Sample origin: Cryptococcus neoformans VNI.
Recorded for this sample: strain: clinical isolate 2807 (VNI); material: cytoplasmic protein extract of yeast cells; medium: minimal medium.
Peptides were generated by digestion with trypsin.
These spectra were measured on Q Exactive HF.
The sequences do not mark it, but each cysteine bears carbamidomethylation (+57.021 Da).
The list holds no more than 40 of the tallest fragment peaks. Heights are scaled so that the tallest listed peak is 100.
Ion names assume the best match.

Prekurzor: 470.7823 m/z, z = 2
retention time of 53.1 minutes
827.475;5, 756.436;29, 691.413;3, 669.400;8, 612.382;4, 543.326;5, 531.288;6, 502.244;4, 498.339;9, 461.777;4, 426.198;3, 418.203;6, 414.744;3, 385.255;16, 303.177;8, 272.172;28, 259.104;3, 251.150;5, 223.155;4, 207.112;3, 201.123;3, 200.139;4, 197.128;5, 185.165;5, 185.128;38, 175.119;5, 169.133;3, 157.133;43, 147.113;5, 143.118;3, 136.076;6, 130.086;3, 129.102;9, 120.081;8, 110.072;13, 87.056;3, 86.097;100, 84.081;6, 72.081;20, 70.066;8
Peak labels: 175.12 = y1 +R | 272.17 = y2 +P | 385.26 = y3 +I | 498.34 = y4 +L | 612.38 = y5 +N | 756.44 = y7 +SG | 827.48 = y8 +A | 185.13 = b2 +LA | 426.20 = b5-NH3 | 157.13 = a2 | 461.78 = p-H2O++ | 259.10 = internal SGN | 70.07 = imm. P | 86.10 = imm. L/I | 87.06 = imm. N
First choice: LASGNLIPR
Conf.: high, 99%
Runners-up: none
Calculated mass: 939.5502 Da | Mass error: -0.1 ppm | Explained intensity: 67% | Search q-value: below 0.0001 | From protein: Aldo-keto reductase (CNAG_01615, J9W167) | Protein positions: 11-19 | Precursor neutral mass: 939.550 Da | Order not shown by the fragments: S3-G4